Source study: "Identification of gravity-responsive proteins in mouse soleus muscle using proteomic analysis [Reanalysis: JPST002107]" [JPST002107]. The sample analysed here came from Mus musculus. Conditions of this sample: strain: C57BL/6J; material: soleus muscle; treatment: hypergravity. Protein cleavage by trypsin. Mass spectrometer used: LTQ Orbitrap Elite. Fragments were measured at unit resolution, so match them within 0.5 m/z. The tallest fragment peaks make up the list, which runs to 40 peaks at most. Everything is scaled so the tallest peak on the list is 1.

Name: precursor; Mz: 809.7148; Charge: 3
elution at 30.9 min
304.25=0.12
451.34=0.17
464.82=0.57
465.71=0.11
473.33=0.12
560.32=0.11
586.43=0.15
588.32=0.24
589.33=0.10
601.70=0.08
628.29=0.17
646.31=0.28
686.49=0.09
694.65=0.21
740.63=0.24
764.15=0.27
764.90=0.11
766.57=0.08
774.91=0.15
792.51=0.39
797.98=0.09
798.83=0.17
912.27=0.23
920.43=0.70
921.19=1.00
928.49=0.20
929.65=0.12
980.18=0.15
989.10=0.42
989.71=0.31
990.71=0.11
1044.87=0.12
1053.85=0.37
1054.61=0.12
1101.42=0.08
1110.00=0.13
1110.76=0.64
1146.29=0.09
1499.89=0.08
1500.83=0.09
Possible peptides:
  HALEHPEPESEQN[Deamidated]GLERPGSGR: 90%
Formula: C100H155N33O38; Error: +0.6 ppm; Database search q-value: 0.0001; Source protein: Ankyrin repeat domain-containing protein 2 (Ankrd2, Q9WV06); Species: Mus musculus
Assigned peaks:
| m/z | ion |
|---|---|
| 473.33 | y5+ |
| 928.49 | y9+ |
| 464.82 | y9++ |
| 586.43 | y11++ |
| 694.65 | y13++ |
| 920.43 | y17++ |
| 989.10 | y18++ |
| 1053.85 | y19++ |
| 1110.00 | y20++ |
| 740.63 | y20+++ |
| 764.15 | y21+++ |
| 451.34 | b4+ |
| 588.32 | b5+ |
| 980.18 | y18-H2O++ |
| 304.25 | b3-H2O+ |
| 560.32 | a5+ |
| 1499.89 | b13+ or y14-NH3+ |
| 589.33 | b5+ isotope |
| 929.65 | y9+ isotope |